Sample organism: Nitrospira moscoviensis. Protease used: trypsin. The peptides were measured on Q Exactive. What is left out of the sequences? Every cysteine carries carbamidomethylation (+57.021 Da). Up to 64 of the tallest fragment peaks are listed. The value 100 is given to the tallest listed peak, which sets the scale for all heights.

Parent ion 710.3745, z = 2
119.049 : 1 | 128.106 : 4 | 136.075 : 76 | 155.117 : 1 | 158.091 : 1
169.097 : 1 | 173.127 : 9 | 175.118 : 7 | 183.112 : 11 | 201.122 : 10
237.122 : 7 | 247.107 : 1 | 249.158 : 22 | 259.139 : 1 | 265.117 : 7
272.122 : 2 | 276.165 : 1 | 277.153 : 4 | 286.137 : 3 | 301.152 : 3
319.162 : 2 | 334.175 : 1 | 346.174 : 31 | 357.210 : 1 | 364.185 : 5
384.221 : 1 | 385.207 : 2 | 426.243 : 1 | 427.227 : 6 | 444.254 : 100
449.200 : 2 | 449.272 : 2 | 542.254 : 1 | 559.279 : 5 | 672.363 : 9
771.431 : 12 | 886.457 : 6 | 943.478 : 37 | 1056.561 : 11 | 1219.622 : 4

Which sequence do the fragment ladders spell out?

For the precursor at m/z 710.3745 in charge state 2+, the neutral mass is 1418.734 Da.

The y ions, taken from the C-terminus, build up from water plus a proton (19.018):
y1 175.118: +156.100 = R
y2 276.165: +101.047 = T
y4 444.254: +168.089 = possibly A + P
y5 559.279: +115.025 = D
y6 672.363: +113.084 = L/I
y7 771.431: +99.068 = V
y8 886.457: +115.026 = D
y9 943.478: +57.021 = G
y10 1056.561: +113.083 = L/I
y11 1219.622: +163.061 = Y
MH+ - last y ion: 200.12 = possibly L/I + S, or T + V

b series, read from the N-terminus, beginning at a proton (1.007):
b2 201.122: +200.115 = possibly L/I + S, or T + V
b3 364.185: +163.063 = Y

Sequence with mass gaps: <gap 200.115>YLGDVLD<gap 168.089>TR. L is written for L/I.

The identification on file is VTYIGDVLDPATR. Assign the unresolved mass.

VT weighs 200.116, for the gap of 200.115.
PA weighs 168.090, for the gap of 168.089.
Total: 1418.741 Da calculated, 1418.734 Da from the precursor.

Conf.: 0.99
What each peak is:
136.075,imm(Y)
158.091,y1-NH3
169.097,internal PA
173.127,a2
175.118,y1
183.112,b2-H2O
201.122,b2
237.122,internal TY-CO
247.107,internal TY-H2O
249.158,internal YI-CO
259.139,y2-NH3
265.117,internal TY
272.122,internal GDV
276.165,y2
277.153,internal YI
286.137,internal IGD
334.175,internal YIG
346.174,b3-H2O
364.185,b3
385.207,internal IGDV
426.243,y4-H2O
427.227,y4-NH3
444.254,y4
449.200,internal YIGD
542.254,y5-NH3
559.279,y5
672.363,y6
771.431,y7
886.457,y8
943.478,y9
1056.561,y10
1219.622,y11